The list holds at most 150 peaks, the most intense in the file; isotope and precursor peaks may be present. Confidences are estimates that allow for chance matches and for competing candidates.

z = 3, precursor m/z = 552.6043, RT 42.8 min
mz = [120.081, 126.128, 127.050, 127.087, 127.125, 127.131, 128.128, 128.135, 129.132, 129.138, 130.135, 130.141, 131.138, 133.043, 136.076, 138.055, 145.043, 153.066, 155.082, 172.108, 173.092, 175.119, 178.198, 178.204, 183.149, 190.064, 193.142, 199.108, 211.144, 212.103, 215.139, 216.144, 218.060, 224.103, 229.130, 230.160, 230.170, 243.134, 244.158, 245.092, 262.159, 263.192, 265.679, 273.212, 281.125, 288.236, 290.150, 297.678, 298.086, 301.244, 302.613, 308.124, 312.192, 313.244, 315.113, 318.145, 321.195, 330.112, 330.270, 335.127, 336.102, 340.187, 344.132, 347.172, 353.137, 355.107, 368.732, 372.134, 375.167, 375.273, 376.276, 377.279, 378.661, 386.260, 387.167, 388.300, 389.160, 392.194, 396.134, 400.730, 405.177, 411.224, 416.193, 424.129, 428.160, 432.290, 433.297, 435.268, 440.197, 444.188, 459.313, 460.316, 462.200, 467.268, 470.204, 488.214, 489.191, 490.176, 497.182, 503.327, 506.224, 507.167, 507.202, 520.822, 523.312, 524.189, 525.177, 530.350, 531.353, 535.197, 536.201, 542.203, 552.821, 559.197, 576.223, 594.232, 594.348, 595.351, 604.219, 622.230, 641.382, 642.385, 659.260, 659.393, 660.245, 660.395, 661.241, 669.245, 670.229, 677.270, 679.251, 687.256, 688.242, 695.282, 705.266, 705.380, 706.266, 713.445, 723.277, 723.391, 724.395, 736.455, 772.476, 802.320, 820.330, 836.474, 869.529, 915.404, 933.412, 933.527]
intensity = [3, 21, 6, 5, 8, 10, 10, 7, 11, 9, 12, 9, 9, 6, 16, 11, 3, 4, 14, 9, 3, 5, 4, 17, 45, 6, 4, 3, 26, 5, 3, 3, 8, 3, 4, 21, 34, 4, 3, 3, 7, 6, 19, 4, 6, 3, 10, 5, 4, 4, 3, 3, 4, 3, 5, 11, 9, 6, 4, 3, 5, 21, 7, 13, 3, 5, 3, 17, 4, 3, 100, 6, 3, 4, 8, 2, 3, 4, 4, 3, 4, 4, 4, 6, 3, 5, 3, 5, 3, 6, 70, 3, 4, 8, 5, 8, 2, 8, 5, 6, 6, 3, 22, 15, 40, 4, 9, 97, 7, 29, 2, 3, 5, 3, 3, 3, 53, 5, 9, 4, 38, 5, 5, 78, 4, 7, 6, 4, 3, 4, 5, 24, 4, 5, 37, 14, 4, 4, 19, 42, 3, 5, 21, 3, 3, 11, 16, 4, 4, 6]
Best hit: C(cam)GPGYSTPLEAM(ox)K(tmt)
Est. probability: 0.99
Monoisotopic mass: 1654.7898 Da | Bonds covered: 11 of 12 | Protein: Methanethiol oxidase (Selenbp1, P17563) | Precursor neutral mass: 1654.791 Da
Annotation:
m/z 126.128: reporter
m/z 127.125: reporter
m/z 127.131: reporter
m/z 128.128: reporter
m/z 128.135: reporter
m/z 129.132: reporter
m/z 129.138: reporter
m/z 130.135: reporter
m/z 130.141: reporter
m/z 131.138: reporter
m/z 133.043: a1
m/z 136.076: Y immonium
m/z 190.064: a2
m/z 212.103: GPG internal
m/z 218.060: b2
m/z 230.160: y2-CH4SO++
m/z 230.170: whole tag
m/z 262.159: y2++
m/z 265.679: y3-CH4SO++
m/z 297.678: y3++
m/z 308.124: GYS internal
m/z 312.192: TPL internal
m/z 315.113: b3
m/z 318.145: PGY internal
m/z 340.187: PLE internal
m/z 372.134: b4
m/z 375.167: GPGY internal
m/z 376.276: y1
m/z 377.279: y1 isotope
m/z 405.177: PGYS internal
m/z 411.224: PLEA internal
m/z 435.268: y6-CH4SO++
m/z 459.313: y2-CH4SO
m/z 460.316: y2-CH4SO isotope
m/z 467.268: y6++
m/z 506.224: PGYST internal
m/z 507.202: a5
m/z 523.312: y2
m/z 530.350: y3-CH4SO
m/z 531.353: y3-CH4SO isotope
m/z 535.197: b5
m/z 536.201: b5 isotope
m/z 594.232: a6
m/z 594.348: y3
m/z 595.351: y3 isotope
m/z 604.219: b6-H2O
m/z 622.230: b6
m/z 659.393: y4-CH4SO
m/z 660.395: y4-CH4SO isotope
m/z 695.282: a7
m/z 705.266: b7-H2O
m/z 705.380: y4-H2O
m/z 706.266: b7-H2O isotope
m/z 723.277: b7
m/z 723.391: y4
m/z 724.395: y4 isotope
m/z 772.476: y5-CH4SO
m/z 802.320: b8-H2O
m/z 820.330: b8
m/z 836.474: y5
m/z 869.529: y6-CH4SO
m/z 915.404: b9-H2O
m/z 933.412: b9
m/z 933.527: y6

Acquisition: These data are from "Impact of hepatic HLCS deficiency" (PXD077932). Taxon: Mus musculus. Digestion enzyme: trypsin. Peptides were fragmented with HCD and the spectra were recorded on Orbitrap Fusion Lumos.